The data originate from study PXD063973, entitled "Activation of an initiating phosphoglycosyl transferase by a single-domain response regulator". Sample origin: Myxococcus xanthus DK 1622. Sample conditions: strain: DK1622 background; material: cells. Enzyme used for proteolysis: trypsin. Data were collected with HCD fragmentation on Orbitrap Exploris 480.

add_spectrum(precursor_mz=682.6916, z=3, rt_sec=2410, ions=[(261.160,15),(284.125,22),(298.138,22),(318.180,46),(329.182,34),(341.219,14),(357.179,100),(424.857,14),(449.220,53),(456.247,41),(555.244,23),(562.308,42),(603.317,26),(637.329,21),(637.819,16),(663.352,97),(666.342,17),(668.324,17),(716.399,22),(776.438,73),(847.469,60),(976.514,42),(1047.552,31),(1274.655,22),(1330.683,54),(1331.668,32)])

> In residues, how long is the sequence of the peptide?
20 residues.

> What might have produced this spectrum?
DAGLVFIGPEAEAITLMGNK
Estimated confidence: 0.99

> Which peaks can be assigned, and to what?
261.160 = y2, 284.125 = int. GPE, 318.180 = y3, 329.182 = a4, 341.219 = int. AGLV, 357.179 = b4, 449.220 = y4, 456.247 = b5, 562.308 = y5, 603.317 = b6, 637.329 = y12++, 663.352 = y6, 716.399 = b7, 776.438 = y7, 847.469 = y8, 976.514 = y9, 1047.552 = y10, 1330.683 = y13

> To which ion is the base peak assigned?
For m/z 357.179, the assignment is b4: the first 4 residues (DAGL), charge 1+.

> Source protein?
Acetyl-CoA carboxylase, biotin carboxylase (accC, Q1DG58), residues 99 to 118.